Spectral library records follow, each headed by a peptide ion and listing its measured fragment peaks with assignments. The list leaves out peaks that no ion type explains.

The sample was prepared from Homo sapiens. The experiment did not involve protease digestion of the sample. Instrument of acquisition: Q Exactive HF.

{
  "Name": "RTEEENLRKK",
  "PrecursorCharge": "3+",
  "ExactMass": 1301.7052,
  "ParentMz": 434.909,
  "msms": {"102.055": [2.6, "immonium E"], "129.102": [6.1, "y1-H2O"], "130.087": [1.8, "y1-NH3"], "147.113": [2.7, "y1"], "258.157": [1.1, "b2"], "385.239": [1.2, "y6-H2O++"], "387.200": [6.3, "b3"], "431.310": [1.9, "y3"], "488.248": [2.2, "a4"], "516.243": [11.1, "b4"], "544.394": [4.1, "y4"], "617.291": [2.0, "a5"], "641.411": [3.4, "y5-NH3"], "645.286": [6.7, "b5"], "658.438": [6.7, "y5"], "759.329": [2.9, "b6"], "787.481": [3.9, "y6"], "1028.514": [3.4, "b8"], "1139.588": [3.3, "b9-NH3"], "1156.610": [22.6, "b9"], "1302.714": [100.0, "precursor"]}
}
Confidence in the match: secure, 99%

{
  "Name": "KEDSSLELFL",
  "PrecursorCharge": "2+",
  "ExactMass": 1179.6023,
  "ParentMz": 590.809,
  "msms": {"102.055": [1.7, "immonium E"], "120.081": [53.4, "immonium F"], "132.102": [10.3, "y1"], "243.135": [1.6, "internal LE"], "261.160": [3.9, "y2-H2O"], "279.171": [24.9, "y2"], "373.173": [1.0, "b3"], "547.237": [2.9, "b5"], "632.328": [2.7, "a6"], "642.312": [1.9, "b6-H2O"], "660.322": [8.5, "b6"], "761.372": [1.8, "a7"], "771.354": [3.9, "b7-H2O"], "789.365": [64.9, "b7"], "874.454": [9.5, "a8"], "884.438": [10.2, "b8-H2O"], "902.449": [100.0, "b8"], "1021.523": [3.0, "a9"], "1031.506": [2.6, "b9-H2O"], "1049.517": [22.7, "b9"]}
}
Confidence in the match: secure, 99%